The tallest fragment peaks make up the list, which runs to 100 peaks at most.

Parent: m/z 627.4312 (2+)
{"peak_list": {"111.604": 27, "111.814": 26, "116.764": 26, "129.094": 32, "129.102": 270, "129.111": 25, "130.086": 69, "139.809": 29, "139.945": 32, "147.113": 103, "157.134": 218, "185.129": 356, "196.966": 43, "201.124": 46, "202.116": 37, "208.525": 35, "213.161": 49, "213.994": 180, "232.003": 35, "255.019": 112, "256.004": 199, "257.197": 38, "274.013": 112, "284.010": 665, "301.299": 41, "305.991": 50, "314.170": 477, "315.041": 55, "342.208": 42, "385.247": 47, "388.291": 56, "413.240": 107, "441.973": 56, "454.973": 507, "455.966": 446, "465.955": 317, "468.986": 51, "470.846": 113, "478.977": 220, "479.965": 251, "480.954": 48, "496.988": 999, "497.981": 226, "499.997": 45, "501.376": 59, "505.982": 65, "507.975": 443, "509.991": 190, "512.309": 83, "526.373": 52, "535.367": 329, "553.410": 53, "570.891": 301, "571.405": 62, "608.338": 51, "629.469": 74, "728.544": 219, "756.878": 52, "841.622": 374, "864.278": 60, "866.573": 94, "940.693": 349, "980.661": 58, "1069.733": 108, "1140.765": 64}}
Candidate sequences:
1. IAEVLVKILKK, 0.99
Mods: none | Chemical formula: C60H112N14O14 | Calculated mass: 1252.8482 Da | Error: -0.3 ppm | Matched intensity: 39% | Backbone bonds with an ion: 9 of 10 | From protein: Secretoglobin family 1D member 2 (SCGB1D2, O95969) | Measured neutral mass: 1252.848 Da
Labelled peaks: 129.102 = y1-H2O | 130.086 = y1-NH3 | 147.113 = y1 | 157.134 = a2 | 185.129 = b2 | 257.197 = y2-H2O | 314.170 = b3 | 385.247 = a4 | 388.291 = y3 | 413.240 = b4 | 470.846 = y8++ | 501.376 = y4 | 526.373 = y9-H2O++ | 535.367 = y9++ | 570.891 = y10++ | 629.469 = y5 | 728.544 = y6 | 841.622 = y7 | 866.573 = b8 | 940.693 = y8 | 1069.733 = y9 | 1140.765 = y10

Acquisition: The material is from Homo sapiens. Precursors were fragmented using HCD.